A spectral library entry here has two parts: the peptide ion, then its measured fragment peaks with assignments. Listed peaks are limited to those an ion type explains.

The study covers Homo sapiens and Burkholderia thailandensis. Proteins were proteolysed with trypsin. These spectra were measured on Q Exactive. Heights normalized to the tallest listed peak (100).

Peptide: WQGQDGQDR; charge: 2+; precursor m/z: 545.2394
<101.071, 2> "immonium Q"
<158.093, 2> "y1-NH3"
<159.092, 89> "immonium W"
<175.119, 21> "y1"
<186.087, 4> "int(QG)"
<273.118, 2> "y2-NH3"
<287.149, 5> "a2"
<290.145, 6> "y2"
<298.119, 31> "b2-NH3"
<301.114, 1> "int(GQD)"
<315.145, 14> "b2"
<355.142, 3> "b3-NH3"
<372.166, 2> "b3"
<418.204, 3> "y3"
<443.194, 8> "y8-H2O(2+)"
<452.200, 2> "y8(2+)"
<458.197, 3> "y4-NH3"
<475.226, 37> "y4"
<536.726, 2> "prec-NH3(2+)"
<537.228, 2> "prec-NH3(2+) isotope"
<573.231, 2> "y5-NH3"
<590.252, 13> "y5"
<701.289, 4> "y6-NH3"
<718.311, 6> "y6"
<758.308, 5> "y7-NH3"
<775.333, 100> "y7"
<886.366, 45> "y8-NH3"
<903.393, 12> "y8"
Probability: 0.99

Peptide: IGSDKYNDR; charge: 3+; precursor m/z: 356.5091
<112.088, 3> "immonium R-NH3"
<117.066, 9> "int(GS-CO)"
<127.050, 6> "int(GS-H2O)"
<136.076, 18> "immonium Y"
<143.118, 5> "a2"
<145.061, 9> "int(GS)"
<158.093, 4> "y1-NH3"
<171.113, 5> "b2"
<175.071, 3> "int(SD-CO)"
<175.119, 51> "y1"
<185.056, 2> "int(SD-H2O)"
<203.067, 3> "int(SD)"
<244.129, 14> "int(DK)"
<273.120, 4> "y2-NH3"
<290.145, 6> "y2"
<313.151, 4> "int(SDK-H2O)"
<331.164, 2> "int(SDK)"
<339.663, 13> "y5-NH3(2+)"
<348.177, 25> "y5(2+)"
<387.161, 6> "y3-NH3"
<396.687, 3> "y6-H2O(2+)"
<404.188, 36> "y3"
<405.690, 17> "y6(2+)"
<440.201, 5> "y7-H2O(2+)"
<449.207, 19> "y7(2+)"
<468.712, 28> "y8-H2O(2+)"
<477.717, 73> "y8(2+)"
<550.229, 4> "y4-NH3"
<567.252, 100> "y4"
<678.320, 3> "y5-NH3"
<695.347, 22> "y5"
<793.347, 3> "y6-NH3"
<810.375, 15> "y6"
Probability: 0.99

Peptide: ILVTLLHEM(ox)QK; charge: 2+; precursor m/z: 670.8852
<110.072, 5> "immonium H"
<129.103, 14> "y1-H2O"
<130.086, 6> "y1-NH3"
<147.113, 12> "y1"
<185.164, 7> "int(LV-CO)"
<199.181, 71> "a2"
<201.123, 9> "int(VT)"
<213.159, 6> "int(LV)"
<215.140, 6> "int(TL)"
<227.175, 100> "b2"
<296.196, 11> "int(LVT-H2O)"
<310.212, 5> "int(TLL-H2O)"
<314.208, 8> "int(LVT)"
<326.244, 11> "b3"
<328.222, 5> "int(TLL)"
<409.281, 11> "b4-H2O"
<422.206, 11> "y3"
<427.292, 13> "b4"
<457.742, 6> "y7(2+)"
<487.250, 5> "y4-CH4SO"
<508.266, 21> "y8(2+)"
<522.365, 6> "b5-H2O"
<525.799, 8> "y9-CH4SO(2+)"
<540.373, 7> "b5"
<551.249, 15> "y4"
<557.800, 32> "y9(2+)"
<614.342, 17> "y10(2+)"
<624.310, 13> "y5-CH4SO"
<638.884, 20> "prec-CH4SO(2+)"
<639.387, 21> "prec-CH4SO(2+) isotope"
<688.307, 37> "y5"
<737.393, 16> "y6-CH4SO"
<801.392, 33> "y6"
<850.480, 8> "y7-CH4SO"
<914.479, 18> "y7"
<1015.526, 40> "y8"
<1050.597, 16> "y9-CH4SO"
<1114.591, 33> "y9"
Probability: 0.99